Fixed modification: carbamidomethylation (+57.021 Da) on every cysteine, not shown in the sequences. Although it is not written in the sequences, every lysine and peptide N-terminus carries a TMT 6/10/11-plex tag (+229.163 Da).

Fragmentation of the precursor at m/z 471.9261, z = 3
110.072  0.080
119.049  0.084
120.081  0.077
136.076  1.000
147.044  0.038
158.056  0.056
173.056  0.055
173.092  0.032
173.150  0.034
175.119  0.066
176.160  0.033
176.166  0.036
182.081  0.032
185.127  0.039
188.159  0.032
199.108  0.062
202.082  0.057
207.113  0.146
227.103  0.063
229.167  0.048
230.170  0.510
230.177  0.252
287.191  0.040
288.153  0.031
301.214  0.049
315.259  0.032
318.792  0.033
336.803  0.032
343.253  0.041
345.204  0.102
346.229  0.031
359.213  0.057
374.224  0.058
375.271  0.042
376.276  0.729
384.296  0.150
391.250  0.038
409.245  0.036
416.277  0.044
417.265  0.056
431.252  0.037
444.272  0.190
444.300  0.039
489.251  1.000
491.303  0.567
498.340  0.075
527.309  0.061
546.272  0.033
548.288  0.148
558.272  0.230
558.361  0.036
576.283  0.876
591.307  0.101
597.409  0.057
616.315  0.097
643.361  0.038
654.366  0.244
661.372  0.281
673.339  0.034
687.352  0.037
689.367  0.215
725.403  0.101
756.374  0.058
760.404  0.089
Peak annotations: 376.276 [y1 +K], 491.303 [y2 +D], 654.366 [y3 +Y], 725.403 [y4 +A], 287.191 [b1 +G], 374.224 [b2 +S], 489.251 [b3 +D], 576.283 [b4 +S], 689.367 [b5 +I], 760.404 [b6 +A], 558.272 [b4-H2O], 346.229 [a2], 548.288 [a4], 661.372 [a5], 185.127 [internal-IA], 136.076 [immonium Y], 230.170 [tag ion]
Top hit: GSDSIAYDK
Confidence: firm
Other possibilities: none found
Calculated monoisotopic mass: 1412.7553 Da
Backbone bonds with an ion: 8 of 8
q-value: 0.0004
Source protein: Alpha-adducin (ADD1, P35611)
Residues: 132-140
Taxon: Homo sapiens
Observed mass: 1412.756 Da

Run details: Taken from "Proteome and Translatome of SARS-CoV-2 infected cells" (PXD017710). The sample material stems from Homo sapiens. Recorded for this sample: run type: fraction series; material: cells; fraction: 2. Enzyme: trypsin. The spectra come from Q Exactive HF, and fragmentation was by HCD.